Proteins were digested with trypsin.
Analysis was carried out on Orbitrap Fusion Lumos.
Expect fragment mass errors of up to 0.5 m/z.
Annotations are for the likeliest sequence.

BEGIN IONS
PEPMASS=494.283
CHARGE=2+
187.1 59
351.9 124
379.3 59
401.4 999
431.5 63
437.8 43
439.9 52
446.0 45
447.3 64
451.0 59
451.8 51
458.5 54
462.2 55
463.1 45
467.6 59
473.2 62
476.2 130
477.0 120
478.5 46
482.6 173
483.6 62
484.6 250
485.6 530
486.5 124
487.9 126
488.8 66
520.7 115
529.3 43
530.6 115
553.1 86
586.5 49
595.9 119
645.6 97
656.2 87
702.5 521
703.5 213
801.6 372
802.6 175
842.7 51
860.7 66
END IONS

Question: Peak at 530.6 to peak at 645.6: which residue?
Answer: The match is aspartate (D): gap 115.0, residue mass 115.0.

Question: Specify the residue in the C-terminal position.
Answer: Arginine, i.e. R.

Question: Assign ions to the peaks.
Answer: 431.5 y3, 530.6 y4, 645.6 y5, 702.5 y6, 351.9 y6²⁺, 801.6 y7, 401.4 y7²⁺, 451.0 y8²⁺, 187.1 b2, 458.5 b5, 485.6 prec-H2O²⁺, 703.5 y6+i, 802.6 y7+i

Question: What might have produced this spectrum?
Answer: SVVGDVQKR 0.99

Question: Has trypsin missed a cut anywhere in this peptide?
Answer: 1 altogether: after K8.

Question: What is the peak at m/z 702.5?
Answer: The peak at m/z 702.5 is the ion y6, which here means the last 6 residues (GDVQKR), charge 1+.